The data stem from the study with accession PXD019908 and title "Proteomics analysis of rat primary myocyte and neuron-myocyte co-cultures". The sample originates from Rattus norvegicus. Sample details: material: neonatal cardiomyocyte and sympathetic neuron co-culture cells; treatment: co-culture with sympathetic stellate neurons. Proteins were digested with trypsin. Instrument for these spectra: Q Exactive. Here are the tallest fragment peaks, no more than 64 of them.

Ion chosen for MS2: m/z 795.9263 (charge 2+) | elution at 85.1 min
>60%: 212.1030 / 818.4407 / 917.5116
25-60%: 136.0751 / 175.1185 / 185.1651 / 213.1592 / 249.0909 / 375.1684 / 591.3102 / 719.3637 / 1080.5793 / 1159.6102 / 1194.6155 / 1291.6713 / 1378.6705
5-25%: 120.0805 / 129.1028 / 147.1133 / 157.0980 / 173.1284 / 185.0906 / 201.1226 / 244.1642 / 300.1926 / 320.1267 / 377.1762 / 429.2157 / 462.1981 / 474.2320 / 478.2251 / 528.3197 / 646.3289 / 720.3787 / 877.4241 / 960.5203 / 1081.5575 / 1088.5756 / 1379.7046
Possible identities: {"VLSPNYVVQLTSDR": 0.99}
Modifications: none | Calculated monoisotopic mass: 1589.8413 Da | Matched intensity: 74% | Bond coverage: 11 of 13 | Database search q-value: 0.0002 | Protein: Polynucleotide 5'-hydroxyl-kinase NOL9 (Nol9, A0A8I5YBW7) | Location: 442-455 | Species: Rattus norvegicus | Neutral mass: 1589.838 Da | Order taken from the database: V1-L2, S12-D13
Fragment matches:
136.0751	imm(Y)
157.0980	int. SP-CO
173.1284	int. LS-CO
175.1185	y1+
185.0906	int. SP
185.1651	a2+
201.1226	int. LS
212.1030	int. PN
213.1592	b2+
300.1926	b3+
375.1684	int. PNY
377.1762	y3+
462.1981	int. SPNY
474.2320	int. PNYV
478.2251	y4+
591.3102	y5+
646.3289	y11++
719.3637	y6+
818.4407	y7+
917.5116	y8+
1080.5793	y9+
1194.6155	y10+
1291.6713	y11+
1378.6705	y12+